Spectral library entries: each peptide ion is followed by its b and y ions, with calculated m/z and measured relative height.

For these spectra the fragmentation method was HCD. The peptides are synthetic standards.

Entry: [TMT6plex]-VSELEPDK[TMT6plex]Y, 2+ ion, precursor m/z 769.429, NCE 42
545.313 / 1.00 b3
539.339 / 0.67 y2
751.419 / 0.56 y4
329.239 / 0.41 b1
658.397 / 0.38 b4
787.440 / 0.38 b5
416.271 / 0.30 b2
999.520 / 0.09 b7
880.461 / 0.07 y5
654.366 / 0.06 y3
993.545 / 0.05 y6
1209.620 / 0.05 y8
1122.588 / 0.02 y7

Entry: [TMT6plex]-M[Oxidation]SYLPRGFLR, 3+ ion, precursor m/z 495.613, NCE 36
175.119 / 1.00 y1
511.301 / 0.85 y8(2+)
554.817 / 0.62 y9(2+)
492.293 / 0.42 y4
627.301 / 0.27 b3
373.227 / 0.20 y6(2+)
464.238 / 0.20 b2
599.318 / 0.15 b8(2+)
648.394 / 0.12 y5
655.860 / 0.08 b9(2+)
377.206 / 0.06 b1
429.769 / 0.06 y7(2+)
740.385 / 0.06 b4
745.447 / 0.06 y6
288.203 / 0.05 y2
435.271 / 0.05 y3
497.273 / 0.02 b6(2+)
525.784 / 0.02 b7(2+)

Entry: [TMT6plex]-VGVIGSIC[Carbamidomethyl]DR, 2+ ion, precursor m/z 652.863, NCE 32
175.119 / 1.00 y1
976.488 / 0.90 y9
1130.608 / 0.52 b9
485.328 / 0.46 b3
329.239 / 0.40 b1
742.466 / 0.35 b6
707.314 / 0.31 y6
820.398 / 0.31 y7
598.413 / 0.25 b4
855.550 / 0.22 b7
386.260 / 0.21 b2
655.434 / 0.16 b5
919.467 / 0.10 y8
1015.581 / 0.07 b8
450.177 / 0.06 y3
290.146 / 0.05 y2
650.293 / 0.04 y5

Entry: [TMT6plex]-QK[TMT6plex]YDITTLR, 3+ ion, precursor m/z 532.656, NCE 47
497.292 / 1.00 b4(2+)
175.119 / 0.59 y1
603.382 / 0.36 y5
358.229 / 0.16 b1
490.298 / 0.08 y4
288.203 / 0.07 y2
553.834 / 0.07 b5(2+)
389.251 / 0.06 y3
439.779 / 0.05 b3(2+)
718.409 / 0.05 y6
881.473 / 0.05 y7
993.577 / 0.03 b4
619.869 / 0.02 y8(2+)

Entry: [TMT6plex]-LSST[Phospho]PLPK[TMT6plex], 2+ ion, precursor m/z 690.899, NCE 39
473.328 / 1.00 y2
343.254 / 0.22 b1
683.465 / 0.22 y4
376.276 / 0.18 y1
430.286 / 0.14 b2
517.318 / 0.05 b3
586.413 / 0.03 y3
1038.543 / 0.03 y7

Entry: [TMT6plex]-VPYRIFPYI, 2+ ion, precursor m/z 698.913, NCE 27
329.239 / 1.00 b1
1068.588 / 0.75 y8
392.218 / 0.23 y3
633.366 / 0.21 b8(2+)
503.308 / 0.14 b6(2+)
551.834 / 0.08 b7(2+)
1005.608 / 0.07 b6
373.232 / 0.06 b4(2+)
539.286 / 0.05 y4
429.774 / 0.03 b5(2+)
858.540 / 0.03 b5
295.165 / 0.02 y2

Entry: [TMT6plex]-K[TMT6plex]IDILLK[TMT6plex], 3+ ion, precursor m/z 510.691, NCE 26
408.273 / 1.00 b3(2+)
715.528 / 0.41 y4
521.357 / 0.18 b5(2+)
464.815 / 0.12 b4(2+)
489.360 / 0.12 y2
376.276 / 0.09 y1
350.760 / 0.08 b2(2+)
577.899 / 0.08 b6(2+)
602.444 / 0.07 y3
830.555 / 0.04 y5
294.218 / 0.03 b1(2+)
943.639 / 0.03 y6

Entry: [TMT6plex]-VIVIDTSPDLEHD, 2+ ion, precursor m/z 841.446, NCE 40
271.104 / 1.00 y2
541.391 / 0.91 b3
442.323 / 0.76 b2
329.239 / 0.70 b1
769.502 / 0.62 b5
654.475 / 0.35 b4
870.550 / 0.19 b6
957.582 / 0.16 b7
1169.661 / 0.15 b9
400.146 / 0.09 y3
725.310 / 0.09 y6
513.230 / 0.03 y4
812.342 / 0.03 y7
1411.788 / 0.03 b11
913.390 / 0.02 y8
1282.746 / 0.02 b10

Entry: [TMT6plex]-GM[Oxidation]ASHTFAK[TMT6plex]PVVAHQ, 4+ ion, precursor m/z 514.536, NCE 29
591.336 / 1.00 b13(3+)
663.890 / 0.55 y10(2+)
147.076 / 0.53 y1
469.260 / 0.49 b9(3+)
613.366 / 0.45 y9(2+)
567.657 / 0.41 b12(3+)
415.705 / 0.34 b6(2+)
365.181 / 0.33 b5(2+)
284.135 / 0.30 y2
637.022 / 0.28 b14(3+)
534.634 / 0.21 b11(3+)
592.296 / 0.20 b4
886.500 / 0.20 b13(2+)
539.832 / 0.18 y8(2+)
650.362 / 0.17 y6
505.264 / 0.14 b3
703.387 / 0.13 b9(2+)
488.616 / 0.12 y11(3+)
504.314 / 0.10 y7(2+)
355.172 / 0.09 y3
434.227 / 0.07 b2
524.758 / 0.06 b8(2+)
732.420 / 0.05 y11(2+)
454.241 / 0.04 y4
489.239 / 0.04 b7(2+)
850.982 / 0.04 b12(2+)
325.685 / 0.03 y6(2+)
501.611 / 0.03 b10(3+)

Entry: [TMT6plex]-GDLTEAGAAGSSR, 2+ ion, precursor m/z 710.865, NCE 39
402.219 / 1.00 b2
676.337 / 0.46 y8
175.119 / 0.42 y1
745.393 / 0.42 b5
1019.512 / 0.39 y11
873.452 / 0.28 b7
944.489 / 0.23 b8
515.303 / 0.22 b3
616.350 / 0.19 b4
816.430 / 0.17 b6
906.428 / 0.17 y10
605.300 / 0.16 y7
287.192 / 0.13 b1
805.380 / 0.12 y9
1015.526 / 0.10 b9
406.204 / 0.09 y4
262.151 / 0.08 y2
477.242 / 0.08 y5
1072.547 / 0.06 b10
1134.539 / 0.06 y12
1246.611 / 0.06 b12
548.279 / 0.05 y6
349.183 / 0.03 y3
1159.579 / 0.03 b11